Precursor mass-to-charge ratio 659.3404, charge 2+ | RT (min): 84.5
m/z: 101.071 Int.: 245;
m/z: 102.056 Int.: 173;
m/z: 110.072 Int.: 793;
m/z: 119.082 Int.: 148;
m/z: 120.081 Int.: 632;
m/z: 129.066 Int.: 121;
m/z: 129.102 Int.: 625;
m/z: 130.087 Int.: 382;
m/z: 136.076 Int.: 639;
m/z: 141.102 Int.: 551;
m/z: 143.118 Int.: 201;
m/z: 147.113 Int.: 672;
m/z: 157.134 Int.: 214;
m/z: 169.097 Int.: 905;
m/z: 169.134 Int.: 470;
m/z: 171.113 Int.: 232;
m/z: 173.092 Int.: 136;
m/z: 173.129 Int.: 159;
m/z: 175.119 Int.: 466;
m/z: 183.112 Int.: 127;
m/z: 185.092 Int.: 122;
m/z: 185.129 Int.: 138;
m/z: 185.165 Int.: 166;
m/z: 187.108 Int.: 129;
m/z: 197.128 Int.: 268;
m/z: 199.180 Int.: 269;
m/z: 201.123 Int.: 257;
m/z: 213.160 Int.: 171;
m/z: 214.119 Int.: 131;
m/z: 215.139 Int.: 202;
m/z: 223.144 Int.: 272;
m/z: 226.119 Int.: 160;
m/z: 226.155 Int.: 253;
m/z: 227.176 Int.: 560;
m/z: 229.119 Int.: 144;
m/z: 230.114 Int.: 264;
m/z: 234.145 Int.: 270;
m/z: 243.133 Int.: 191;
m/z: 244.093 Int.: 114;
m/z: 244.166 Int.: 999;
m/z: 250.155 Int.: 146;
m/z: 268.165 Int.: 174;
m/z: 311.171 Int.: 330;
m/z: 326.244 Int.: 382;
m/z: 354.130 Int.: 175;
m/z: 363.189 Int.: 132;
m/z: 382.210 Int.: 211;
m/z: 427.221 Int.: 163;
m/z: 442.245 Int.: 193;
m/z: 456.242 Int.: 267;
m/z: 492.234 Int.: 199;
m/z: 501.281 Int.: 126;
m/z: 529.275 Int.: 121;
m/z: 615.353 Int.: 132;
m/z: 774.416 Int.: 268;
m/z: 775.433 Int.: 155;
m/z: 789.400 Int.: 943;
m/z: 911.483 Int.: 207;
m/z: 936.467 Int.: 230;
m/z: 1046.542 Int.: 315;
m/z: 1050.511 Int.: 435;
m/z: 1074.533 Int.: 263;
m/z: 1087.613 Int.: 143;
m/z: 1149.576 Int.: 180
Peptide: APVNFPTVEESK - 0.99
Mods: none
Calculated mass: 1316.6612 Da
Precursor error: +3.8 ppm
Explained intensity: 40%
Bonds covered: 8 of 11
Source protein: DUF148 domain-containing protein (C55A1.6, O17712)
Protein positions: 20-31
Organism: Caenorhabditis elegans
Order taken from the database: A1-P2, P6-V8
Fragment ions:
m/z: 101.071 Int.: 245 ?;
m/z: 102.056 Int.: 173 imm. E;
m/z: 110.072 Int.: 793 ?;
m/z: 119.082 Int.: 148 ?;
m/z: 120.081 Int.: 632 imm. F;
m/z: 129.066 Int.: 121 ?;
m/z: 129.102 Int.: 625 y(1)-H2O;
m/z: 130.087 Int.: 382 y(1)-NH3;
m/z: 136.076 Int.: 639 ?;
m/z: 141.102 Int.: 551 a(2);
m/z: 143.118 Int.: 201 ?;
m/z: 147.113 Int.: 672 y(1);
m/z: 157.134 Int.: 214 ?;
m/z: 169.097 Int.: 905 b(2);
m/z: 169.134 Int.: 470 ?;
m/z: 171.113 Int.: 232 ?;
m/z: 173.092 Int.: 136 ?;
m/z: 173.129 Int.: 159 ?;
m/z: 175.119 Int.: 466 ?;
m/z: 183.112 Int.: 127 ?;
m/z: 185.092 Int.: 122 ?;
m/z: 185.129 Int.: 138 ?;
m/z: 185.165 Int.: 166 ?;
m/z: 187.108 Int.: 129 ?;
m/z: 197.128 Int.: 268 ?;
m/z: 199.180 Int.: 269 ?;
m/z: 201.123 Int.: 257 ?;
m/z: 213.160 Int.: 171 ?;
m/z: 214.119 Int.: 131 ?;
m/z: 215.139 Int.: 202 ?;
m/z: 223.144 Int.: 272 ?;
m/z: 226.119 Int.: 160 ?;
m/z: 226.155 Int.: 253 ?;
m/z: 227.176 Int.: 560 ?;
m/z: 229.119 Int.: 144 ?;
m/z: 230.114 Int.: 264 ?;
m/z: 234.145 Int.: 270 y(2);
m/z: 243.133 Int.: 191 ?;
m/z: 244.093 Int.: 114 ?;
m/z: 244.166 Int.: 999 ?;
m/z: 250.155 Int.: 146 b(3)-H2O;
m/z: 268.165 Int.: 174 b(3);
m/z: 311.171 Int.: 330 internal PVN;
m/z: 326.244 Int.: 382 ?;
m/z: 354.130 Int.: 175 ?;
m/z: 363.189 Int.: 132 y(3);
m/z: 382.210 Int.: 211 b(4);
m/z: 427.221 Int.: 163 internal PTVE;
m/z: 442.245 Int.: 193 ?;
m/z: 456.242 Int.: 267 ?;
m/z: 492.234 Int.: 199 y(4);
m/z: 501.281 Int.: 126 a(5);
m/z: 529.275 Int.: 121 b(5);
m/z: 615.353 Int.: 132 ?;
m/z: 774.416 Int.: 268 ?;
m/z: 775.433 Int.: 155 ?;
m/z: 789.400 Int.: 943 y(7);
m/z: 911.483 Int.: 207 ?;
m/z: 936.467 Int.: 230 y(8);
m/z: 1046.542 Int.: 315 ?;
m/z: 1050.511 Int.: 435 y(9);
m/z: 1074.533 Int.: 263 ?;
m/z: 1087.613 Int.: 143 ?;
m/z: 1149.576 Int.: 180 y(10)

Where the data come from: The study's record names Caenorhabditis elegans and Homo sapiens. The enzyme used for digestion was trypsin. Setup: Q Exactive HF, HCD.